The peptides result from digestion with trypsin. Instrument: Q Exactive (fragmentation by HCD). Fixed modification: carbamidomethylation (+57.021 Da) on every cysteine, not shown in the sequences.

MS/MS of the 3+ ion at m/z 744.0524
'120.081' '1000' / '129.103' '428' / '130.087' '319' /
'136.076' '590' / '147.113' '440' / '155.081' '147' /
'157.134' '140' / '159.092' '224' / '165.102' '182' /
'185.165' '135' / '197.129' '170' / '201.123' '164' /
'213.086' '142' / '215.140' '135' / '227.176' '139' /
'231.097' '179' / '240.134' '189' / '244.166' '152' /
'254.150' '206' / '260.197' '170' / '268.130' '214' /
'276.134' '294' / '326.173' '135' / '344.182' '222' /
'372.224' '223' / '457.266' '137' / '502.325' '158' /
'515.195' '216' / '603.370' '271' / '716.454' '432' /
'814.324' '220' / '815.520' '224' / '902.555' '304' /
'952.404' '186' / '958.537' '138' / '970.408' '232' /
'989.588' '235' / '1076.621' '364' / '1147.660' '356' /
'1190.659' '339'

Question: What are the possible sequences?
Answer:
  FQTFGCASAIASSSVLTELLK	0.99

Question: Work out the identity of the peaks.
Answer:
147.113	y1
260.197	y2
502.325	y4
603.370	y5
716.454	y6
815.520	y7
902.555	y8
989.588	y9
1076.621	y10
1147.660	y11
276.134	b2
970.408	b9
129.103	y1-H2O
130.087	y1-NH3
952.404	b9-H2O
197.129	internal LT-H2O
213.086	internal TE-H2O
215.140	internal LT
227.176	internal LL
231.097	internal TE
326.173	internal LTE-H2O
344.182	internal LTE
457.266	internal LTEL
120.081	immonium F

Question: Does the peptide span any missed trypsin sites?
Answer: Missed cleavages: none.

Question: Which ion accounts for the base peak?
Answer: m/z 120.081 = immonium F; the immonium ion of phenylalanine.

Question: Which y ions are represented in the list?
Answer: y1, y2, y4, y5, y6, y7, y8, y9, y10 and y11.